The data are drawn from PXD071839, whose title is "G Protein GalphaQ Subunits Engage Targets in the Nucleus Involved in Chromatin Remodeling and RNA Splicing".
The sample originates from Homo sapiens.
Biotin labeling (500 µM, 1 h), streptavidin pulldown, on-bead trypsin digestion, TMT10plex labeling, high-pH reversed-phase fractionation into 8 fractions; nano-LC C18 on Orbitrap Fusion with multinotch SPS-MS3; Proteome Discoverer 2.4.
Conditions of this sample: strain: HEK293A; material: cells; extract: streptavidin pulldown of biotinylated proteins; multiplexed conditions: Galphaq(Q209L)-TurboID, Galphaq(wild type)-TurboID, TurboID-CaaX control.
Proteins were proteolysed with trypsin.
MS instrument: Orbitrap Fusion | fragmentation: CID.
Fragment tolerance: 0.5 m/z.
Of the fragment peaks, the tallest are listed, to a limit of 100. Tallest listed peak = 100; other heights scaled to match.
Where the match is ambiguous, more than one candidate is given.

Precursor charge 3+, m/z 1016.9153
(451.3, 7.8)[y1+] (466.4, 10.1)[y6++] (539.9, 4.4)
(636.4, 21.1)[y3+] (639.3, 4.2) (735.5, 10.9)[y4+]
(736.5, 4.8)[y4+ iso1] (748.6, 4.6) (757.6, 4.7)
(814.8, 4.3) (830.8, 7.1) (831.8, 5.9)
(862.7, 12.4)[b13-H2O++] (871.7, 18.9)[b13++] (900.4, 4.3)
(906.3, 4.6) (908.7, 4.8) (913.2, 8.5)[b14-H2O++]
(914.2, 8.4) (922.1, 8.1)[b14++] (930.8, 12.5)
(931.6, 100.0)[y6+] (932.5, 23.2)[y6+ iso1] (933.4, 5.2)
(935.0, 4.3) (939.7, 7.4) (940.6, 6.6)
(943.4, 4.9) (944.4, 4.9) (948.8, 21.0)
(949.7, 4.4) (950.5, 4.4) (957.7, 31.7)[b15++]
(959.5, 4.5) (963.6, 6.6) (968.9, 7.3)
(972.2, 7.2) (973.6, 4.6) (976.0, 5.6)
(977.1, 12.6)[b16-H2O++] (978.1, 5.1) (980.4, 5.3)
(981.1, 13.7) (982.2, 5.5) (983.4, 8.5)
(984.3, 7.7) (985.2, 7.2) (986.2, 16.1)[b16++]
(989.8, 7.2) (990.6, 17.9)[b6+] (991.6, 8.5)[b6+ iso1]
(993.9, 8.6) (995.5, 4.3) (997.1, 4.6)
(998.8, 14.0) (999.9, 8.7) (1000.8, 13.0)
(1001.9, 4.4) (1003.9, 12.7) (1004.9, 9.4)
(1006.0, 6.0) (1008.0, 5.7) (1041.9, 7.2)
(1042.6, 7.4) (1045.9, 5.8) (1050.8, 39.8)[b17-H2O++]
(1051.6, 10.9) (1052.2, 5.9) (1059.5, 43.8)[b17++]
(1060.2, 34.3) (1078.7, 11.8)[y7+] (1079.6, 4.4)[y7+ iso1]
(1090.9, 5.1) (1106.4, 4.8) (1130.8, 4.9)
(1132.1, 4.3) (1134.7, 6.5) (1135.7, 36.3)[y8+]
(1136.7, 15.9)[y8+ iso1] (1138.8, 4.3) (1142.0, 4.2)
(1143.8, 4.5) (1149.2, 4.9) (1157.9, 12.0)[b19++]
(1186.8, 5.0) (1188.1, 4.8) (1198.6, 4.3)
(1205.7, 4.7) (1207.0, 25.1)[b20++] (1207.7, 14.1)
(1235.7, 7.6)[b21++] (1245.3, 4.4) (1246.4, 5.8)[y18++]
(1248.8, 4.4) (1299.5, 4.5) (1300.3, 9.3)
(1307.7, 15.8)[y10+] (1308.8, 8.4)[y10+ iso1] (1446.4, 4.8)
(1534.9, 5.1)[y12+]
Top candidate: NESNIK(tmtpro)PVQTVNITAGFPVVGQK(tmtpro), 99%
Modifications: a TMTpro tag on K6 and a TMTpro tag on K23; Theoretical neutral mass: 3047.7265 Da; Precursor error: -0.8 ppm; Intensity explained: 52%; From protein: Breast cancer type 1 susceptibility protein (BRCA1, P38398); Observed mass: 3047.724 Da; Order not shown by the fragments: N1-I5, P7-V11, N12-I13, P18-V19